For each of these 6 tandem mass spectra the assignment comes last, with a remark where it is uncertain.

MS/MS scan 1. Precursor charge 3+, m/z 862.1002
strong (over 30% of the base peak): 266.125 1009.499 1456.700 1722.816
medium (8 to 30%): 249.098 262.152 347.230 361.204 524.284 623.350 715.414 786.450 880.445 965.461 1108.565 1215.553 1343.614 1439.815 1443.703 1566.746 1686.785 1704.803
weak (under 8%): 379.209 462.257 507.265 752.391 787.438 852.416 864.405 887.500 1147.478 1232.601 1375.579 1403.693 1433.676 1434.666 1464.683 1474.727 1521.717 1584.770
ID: RSLSGTLATSSGGGGGGAVEQEVYVSR selected as M+2
ID confidence: confident
Modified residues: none
Bond coverage: 14 of 26
Protein: Plakophilin-3a isoform X1 (pkp3a, A0AC58IUL9)
Assignments:
y2: 262.152
y4: 524.284
y5: 623.350
y6: 752.391
y7: 880.445
y8: 1009.499
y9: 1108.565
y15: 1464.683
y16: 1521.717
b7: 715.414
b8: 786.450
b9: 887.500
b14: 1232.601
b17: 1403.693
b18: 1474.727
y4-NH3: 507.265
b18-H2O: 1456.700

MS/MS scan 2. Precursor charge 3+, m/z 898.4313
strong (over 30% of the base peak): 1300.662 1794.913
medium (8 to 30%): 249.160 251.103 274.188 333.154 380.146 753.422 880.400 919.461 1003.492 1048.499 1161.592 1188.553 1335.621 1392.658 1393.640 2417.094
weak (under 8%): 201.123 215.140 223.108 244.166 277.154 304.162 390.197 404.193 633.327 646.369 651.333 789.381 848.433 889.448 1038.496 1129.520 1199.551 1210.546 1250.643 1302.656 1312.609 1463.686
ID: IYAGGDQSFAHYALSEDDGPPLDVR
ID confidence: tentative
Assignments:
y2: 274.188
y7: 753.422
y11: 1199.551
y23: 2417.094
b2: 277.154
a2: 249.160

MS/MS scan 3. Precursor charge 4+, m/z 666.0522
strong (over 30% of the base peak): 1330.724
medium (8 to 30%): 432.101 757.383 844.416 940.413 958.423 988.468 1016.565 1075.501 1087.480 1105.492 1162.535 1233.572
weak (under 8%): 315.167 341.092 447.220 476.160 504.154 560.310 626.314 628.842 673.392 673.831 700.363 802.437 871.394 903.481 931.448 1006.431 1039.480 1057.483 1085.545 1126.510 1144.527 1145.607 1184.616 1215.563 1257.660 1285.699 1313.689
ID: no reliable match

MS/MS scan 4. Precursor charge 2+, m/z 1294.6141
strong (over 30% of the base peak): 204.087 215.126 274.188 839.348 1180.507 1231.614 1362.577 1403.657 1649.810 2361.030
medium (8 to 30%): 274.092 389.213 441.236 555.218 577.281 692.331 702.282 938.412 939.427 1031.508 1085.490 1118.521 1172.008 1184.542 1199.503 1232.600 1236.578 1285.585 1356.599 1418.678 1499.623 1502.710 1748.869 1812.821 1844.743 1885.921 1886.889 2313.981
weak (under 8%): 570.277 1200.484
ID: DTSNHFHVFVGDLSPEISTDDVR selected as M+1
ID confidence: confident
Modified residues: none
Bond coverage: 13 of 22
Protein: Cytotoxic granule-associated RNA-binding protein 1,-like (tia1l, Q7ZVM6)
Assignments:
y2: 274.188
y3: 389.213
y6: 692.331
y9: 1031.508
y10: 1118.521
y11: 1231.614
y13: 1403.657
y14: 1502.710
y15: 1649.810
y16: 1748.869
y17: 1885.921
y22++: 1236.578
b5: 555.218
b6: 702.282
b7: 839.348
b8: 938.412
b9: 1085.490
b10: 1184.542
b12: 1356.599
b21: 2313.981
b17-H2O++: 939.427
prec-NH3++: 1285.585

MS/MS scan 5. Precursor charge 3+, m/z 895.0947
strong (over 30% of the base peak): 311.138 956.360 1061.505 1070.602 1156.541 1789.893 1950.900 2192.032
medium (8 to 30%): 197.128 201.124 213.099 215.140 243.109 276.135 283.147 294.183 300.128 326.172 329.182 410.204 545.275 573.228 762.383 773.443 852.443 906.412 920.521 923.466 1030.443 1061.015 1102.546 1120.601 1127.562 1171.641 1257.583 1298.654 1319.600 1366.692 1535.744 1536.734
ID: AVGTYAGIFQDQLYH[+57.0215]ILYSQDSH
ID confidence: doubtful
Assignments:
y2: 243.109
y5: 573.228
y9: 1156.541
y10: 1319.600
y15: 1950.900
y17++: 1061.015
y18: 2192.032
b4: 329.182
b6-H2O: 545.275

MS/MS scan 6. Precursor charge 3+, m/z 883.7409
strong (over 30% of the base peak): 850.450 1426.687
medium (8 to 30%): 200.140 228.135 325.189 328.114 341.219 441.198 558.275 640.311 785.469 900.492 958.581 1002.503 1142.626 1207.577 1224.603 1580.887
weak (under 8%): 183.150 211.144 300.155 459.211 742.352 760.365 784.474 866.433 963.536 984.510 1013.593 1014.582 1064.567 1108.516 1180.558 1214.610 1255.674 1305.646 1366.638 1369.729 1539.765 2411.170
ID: GSTC[+57.0215]IAGIYDEAGEC[+57.0215]TLPIYQAMK selected as M+1
ID confidence: fairly confident
Modified residues: carbamidomethylation on C4 and carbamidomethylation on C15
Bond coverage: 6 of 23
Protein: Desmoplakin-B (dspb, A0A8M9PQ61)
Assignments:
y5: 640.311
y7: 850.450
y8: 963.536
y9: 1064.567
y10: 1224.603
b8: 760.365
y10-NH3: 1207.577
b8-H2O: 742.352

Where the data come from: The sample derives from Danio rerio. The study asks how Notch signaling affects bone regeneration after mandibular injury in zebrafish, using pharmacological Notch inhibition and conditional transgenic Notch stimulation. Proteomics of the regenerating mandible tissue was used to examine how Notch shapes the metabolic landscape of the callus. Homogenized mandible tissue protein (200 µg) digested by FASP with LysC and trypsin, C18 desalted; nanoUPLC 180 min reversed-phase gradient on Q Exactive HF, positive ESI, Top15 data-dependent HCD. Enzyme used for proteolysis: trypsin. Data acquired on Q Exactive HF. The software merged each recognised isotope cluster into one peak at charge 1.